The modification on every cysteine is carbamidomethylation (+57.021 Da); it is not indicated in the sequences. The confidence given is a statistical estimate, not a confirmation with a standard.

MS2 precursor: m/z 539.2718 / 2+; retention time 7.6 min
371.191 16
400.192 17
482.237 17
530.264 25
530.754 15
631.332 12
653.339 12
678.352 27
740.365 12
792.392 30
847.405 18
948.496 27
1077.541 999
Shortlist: {"ERNPVGSYR": "90%"}
PTMs: none
Chemical formula: C45H72N16O15
Calculated mass: 1076.5363 Da
Mass error: -6.7 ppm
Cleavages seen: 6 of 8
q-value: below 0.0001
From protein: beta-galactosidase (Amuc_0824, B2UQC2)
Location: 156-164
Protein's organism: Akkermansia muciniphila
Peaks accounted for:
400.192  b3
482.237  y4
530.264  parent-H2O++
530.754  parent-NH3++
653.339  b6
678.352  y6
740.365  b7
792.392  y7
948.496  y8
1077.541  parent

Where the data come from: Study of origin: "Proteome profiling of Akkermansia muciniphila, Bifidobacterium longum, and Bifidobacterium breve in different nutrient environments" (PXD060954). Sampled organism(s): Akkermansia muciniphila ATCC BAA-835. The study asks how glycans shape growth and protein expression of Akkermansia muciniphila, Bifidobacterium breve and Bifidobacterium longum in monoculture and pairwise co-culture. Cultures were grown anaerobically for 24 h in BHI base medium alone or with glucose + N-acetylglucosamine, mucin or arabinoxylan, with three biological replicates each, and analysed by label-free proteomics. Recorded for this sample: strain: ATCC BAA-835; treatment: monoculture; medium: BHI base medium; material: cell pellet; time: 24 h. Digestion of the proteins employed trypsin. Note that the instrument was timsTOF Pro.